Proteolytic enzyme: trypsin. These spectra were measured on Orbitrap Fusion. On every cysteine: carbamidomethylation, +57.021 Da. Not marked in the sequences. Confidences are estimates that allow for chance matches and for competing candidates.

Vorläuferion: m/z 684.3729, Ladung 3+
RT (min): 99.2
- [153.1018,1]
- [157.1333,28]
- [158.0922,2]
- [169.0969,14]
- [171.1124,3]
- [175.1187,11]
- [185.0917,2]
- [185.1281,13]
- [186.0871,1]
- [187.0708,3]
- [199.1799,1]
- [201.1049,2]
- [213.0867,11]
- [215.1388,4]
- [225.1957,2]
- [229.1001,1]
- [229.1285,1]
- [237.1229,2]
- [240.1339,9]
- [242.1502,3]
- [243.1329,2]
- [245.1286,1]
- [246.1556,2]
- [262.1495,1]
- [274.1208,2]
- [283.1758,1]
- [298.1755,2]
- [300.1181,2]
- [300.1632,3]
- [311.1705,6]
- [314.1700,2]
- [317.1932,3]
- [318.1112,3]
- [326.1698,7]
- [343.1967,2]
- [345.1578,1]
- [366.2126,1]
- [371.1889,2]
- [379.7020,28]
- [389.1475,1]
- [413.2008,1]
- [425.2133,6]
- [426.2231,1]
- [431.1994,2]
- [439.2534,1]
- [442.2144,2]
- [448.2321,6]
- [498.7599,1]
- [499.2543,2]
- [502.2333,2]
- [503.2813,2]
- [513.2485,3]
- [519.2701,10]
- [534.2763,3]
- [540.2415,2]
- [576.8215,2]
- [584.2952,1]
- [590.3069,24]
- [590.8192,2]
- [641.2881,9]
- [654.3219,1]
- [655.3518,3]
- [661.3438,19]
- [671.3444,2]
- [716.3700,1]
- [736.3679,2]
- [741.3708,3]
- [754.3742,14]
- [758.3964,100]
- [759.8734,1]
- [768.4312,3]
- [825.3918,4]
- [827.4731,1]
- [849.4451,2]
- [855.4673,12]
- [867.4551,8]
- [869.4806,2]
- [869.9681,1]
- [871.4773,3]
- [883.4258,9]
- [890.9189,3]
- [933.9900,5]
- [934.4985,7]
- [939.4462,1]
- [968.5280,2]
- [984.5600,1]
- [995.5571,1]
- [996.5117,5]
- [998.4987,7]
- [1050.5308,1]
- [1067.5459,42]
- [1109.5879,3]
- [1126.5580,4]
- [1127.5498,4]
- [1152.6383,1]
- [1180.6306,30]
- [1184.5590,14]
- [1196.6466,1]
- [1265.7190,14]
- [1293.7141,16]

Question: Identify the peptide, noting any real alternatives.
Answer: AIEANRLSPDLIPAAAMAAR
How sure: 0.99

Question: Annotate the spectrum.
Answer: 157.1333 [a(2)] | 158.0922 [y(1)-NH3] | 169.0969 [int(PA)] | 175.1187 [y(1)] | 185.0917 [int(SP)] | 185.1281 [b(2)] | 186.0871 [int(AN)] | 213.0867 [int(PD)] | 215.1388 [int(IE-CO)] | 229.1285 [y(2)-NH3] | 240.1339 [int(PAA)] | 243.1329 [int(IE)] | 246.1556 [y(2)] | 274.1208 [int(AAM)] | 298.1755 [int(LSP)] | 300.1181 [int(SPD)] | 300.1632 [y(3)-NH3] | 311.1705 [int(PAAA)] | 314.1700 [b(3)] | 317.1932 [y(3)] | 326.1698 [int(PDL)] | 345.1578 [int(AAAM)] | 371.1889 [y(8)-NH3++] | 379.7020 [y(8)++] | 413.2008 [int(LSPD)] | 439.2534 [int(PDLI)] | 442.2144 [int(PAAAM)] | 448.2321 [y(4)] | 499.2543 [b(5)] | 513.2485 [int(PAAAMA)] | 519.2701 [y(5)] | 534.2763 [b(10)++] | 590.3069 [y(6)] | 590.8192 [b(11)++] | 655.3518 [b(6)] | 661.3438 [y(7)] | 741.3708 [y(8)-NH3] | 758.3964 [y(8)] | 768.4312 [b(7)] | 827.4731 [a(8)] | 855.4673 [b(8)] | 869.4806 [y(17)++] | 871.4773 [y(9)] | 933.9900 [y(18)++] | 934.4985 [y(18)++ isotope] | 984.5600 [y(10)] | 1067.5459 [b(10)] | 1152.6383 [a(11)] | 1180.6306 [b(11)] | 1196.6466 [y(12)] | 1265.7190 [a(12)] | 1293.7141 [b(12)]